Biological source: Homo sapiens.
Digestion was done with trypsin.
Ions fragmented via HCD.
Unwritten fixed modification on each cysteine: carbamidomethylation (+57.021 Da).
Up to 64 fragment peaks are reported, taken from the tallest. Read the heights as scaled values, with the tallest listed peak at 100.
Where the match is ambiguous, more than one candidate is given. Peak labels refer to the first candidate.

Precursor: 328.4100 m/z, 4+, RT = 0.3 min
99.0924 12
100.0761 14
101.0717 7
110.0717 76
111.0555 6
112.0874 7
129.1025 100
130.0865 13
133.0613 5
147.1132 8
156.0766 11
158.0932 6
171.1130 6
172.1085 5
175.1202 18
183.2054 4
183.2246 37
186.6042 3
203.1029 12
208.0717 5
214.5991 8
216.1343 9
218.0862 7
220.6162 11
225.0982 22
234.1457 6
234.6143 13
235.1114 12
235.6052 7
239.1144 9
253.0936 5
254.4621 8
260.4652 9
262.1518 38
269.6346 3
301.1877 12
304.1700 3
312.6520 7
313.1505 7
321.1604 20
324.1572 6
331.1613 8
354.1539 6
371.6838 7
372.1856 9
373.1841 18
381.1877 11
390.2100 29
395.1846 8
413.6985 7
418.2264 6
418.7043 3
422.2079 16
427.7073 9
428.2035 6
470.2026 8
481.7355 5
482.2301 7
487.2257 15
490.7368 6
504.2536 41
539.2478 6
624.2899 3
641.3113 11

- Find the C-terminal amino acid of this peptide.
  Arginine, R.

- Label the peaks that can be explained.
  y1 +R 175.1202, y2 +S 262.1518, y3 +Q 390.2100, y4 +N 504.2536, y5 +H 641.3113, y5 2+ 321.1604, y6 2+ +T 371.6838, y7 2+ +T 422.2079, y8 2+ +H 490.7368, b2 +SK 216.1343, b3 +N[+0.9840] 331.1613, b4 2+ +H 234.6143, y1-NH3 158.0932, y3-NH3 373.1841, y3-H2O 2+ 186.6042, y4-NH3 487.2257, y5-NH3 624.2899, y7-NH3 2+ 413.6985, y8-H2O 2+ 481.7355, y9-H2O 2+ 539.2478, b3-H2O 313.1505, b7-H2O 2+ 395.1846, parent-NH3 4+ 324.1572, int. TT 203.1029, int. N[+0.9840]H-CO 225.0982, int. HT 239.1144, int. N[+0.9840]H 253.0936, int. KN[+0.9840]H 381.1877, immonium Q 101.0717, immonium H 110.0717, immonium R-NH3 112.0874

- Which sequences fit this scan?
  1. SKN[+0.9840]HTTHNQSR (prob. 0.99)

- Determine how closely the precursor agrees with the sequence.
  Referenced to the computed m/z of 328.4104, the error is -1.1 ppm.

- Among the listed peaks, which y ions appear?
  y1, y2, y3, y4, y5, y6, y7 and y8.